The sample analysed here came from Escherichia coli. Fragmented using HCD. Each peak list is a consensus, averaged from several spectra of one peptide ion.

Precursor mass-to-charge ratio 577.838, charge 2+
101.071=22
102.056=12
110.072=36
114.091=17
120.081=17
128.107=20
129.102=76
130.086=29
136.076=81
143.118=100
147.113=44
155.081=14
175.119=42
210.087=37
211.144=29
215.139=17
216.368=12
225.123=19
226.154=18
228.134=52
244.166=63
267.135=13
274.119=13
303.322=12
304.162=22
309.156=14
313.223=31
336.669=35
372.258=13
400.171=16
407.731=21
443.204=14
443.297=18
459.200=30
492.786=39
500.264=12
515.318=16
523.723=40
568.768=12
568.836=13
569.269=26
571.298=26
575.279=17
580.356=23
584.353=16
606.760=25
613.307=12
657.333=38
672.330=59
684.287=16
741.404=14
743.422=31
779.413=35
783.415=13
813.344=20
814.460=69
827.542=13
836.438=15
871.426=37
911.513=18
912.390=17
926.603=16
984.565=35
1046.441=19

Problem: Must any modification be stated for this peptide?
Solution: None to report.

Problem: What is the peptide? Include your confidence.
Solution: GLGIAYHAKPK
Est. probability: 99%

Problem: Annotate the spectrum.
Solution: 110.07 = immonium H; 129.10 = y1-H2O; 130.09 = y1-NH3; 136.08 = immonium Y; 143.12 = a2; 147.11 = y1; 226.15 = y2-H2O; 228.13 = b3; 244.17 = y2; 372.26 = y3; 407.73 = y7(2+); 443.20 = internal-AYHA; 443.30 = y4; 492.79 = y9(2+); 500.26 = internal-YHAK; 568.84 = parent-H2O(2+); 580.36 = y5; 743.42 = y6; 783.42 = b8; 814.46 = y7; 911.51 = b9; 984.57 = y9

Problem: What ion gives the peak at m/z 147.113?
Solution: m/z 147.113 is y1: the last residue (K), charge 1+.

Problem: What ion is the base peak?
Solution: m/z 143.118 is due to a2, that is, the first 2 residues (GL), charge 1+, minus CO.

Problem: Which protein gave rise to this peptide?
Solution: Phosphoserine phosphatase (serB, P0AGB0), residues 284 to 294.